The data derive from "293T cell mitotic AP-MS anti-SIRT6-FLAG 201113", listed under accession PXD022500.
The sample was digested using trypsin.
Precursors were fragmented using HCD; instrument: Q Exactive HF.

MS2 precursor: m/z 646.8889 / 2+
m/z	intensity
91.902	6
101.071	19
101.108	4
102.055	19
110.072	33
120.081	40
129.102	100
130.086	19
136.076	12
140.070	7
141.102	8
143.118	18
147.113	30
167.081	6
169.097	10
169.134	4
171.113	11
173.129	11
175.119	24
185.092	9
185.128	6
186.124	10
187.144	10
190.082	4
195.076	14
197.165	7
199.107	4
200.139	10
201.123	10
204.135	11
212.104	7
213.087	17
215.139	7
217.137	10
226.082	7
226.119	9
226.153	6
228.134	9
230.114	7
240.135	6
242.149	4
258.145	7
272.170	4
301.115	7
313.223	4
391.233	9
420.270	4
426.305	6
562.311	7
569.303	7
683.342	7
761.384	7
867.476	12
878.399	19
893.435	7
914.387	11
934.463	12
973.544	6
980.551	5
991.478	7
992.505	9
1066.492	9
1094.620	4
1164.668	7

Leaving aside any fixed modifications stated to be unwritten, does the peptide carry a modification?
None.

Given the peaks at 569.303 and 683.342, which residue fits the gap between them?
A gap of 114.039 fits asparagine (N), residue mass 114.043.

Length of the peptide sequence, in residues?
A total of 12 residues.

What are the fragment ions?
[(147.113, "y(1) +K"), (569.303, "y(5)"), (683.342, "y(6) +N"), (867.476, "y(8) +AL"), (980.551, "y(9) +L"), (1164.668, "y(11) +AL"), (200.139, "b(2) +KA"), (313.223, "b(3) +L"), (426.305, "b(4) +L"), (129.102, "y(1)-18"), (130.086, "y(1)-17"), (101.108, "a(1)"), (110.072, "Imm-H")]

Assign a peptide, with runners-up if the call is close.
#1 KALLALNHGLDK (prob. 99%)

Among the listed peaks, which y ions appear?
y1, y5, y6, y8, y9 and y11.

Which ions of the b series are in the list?
b2, b3 and b4.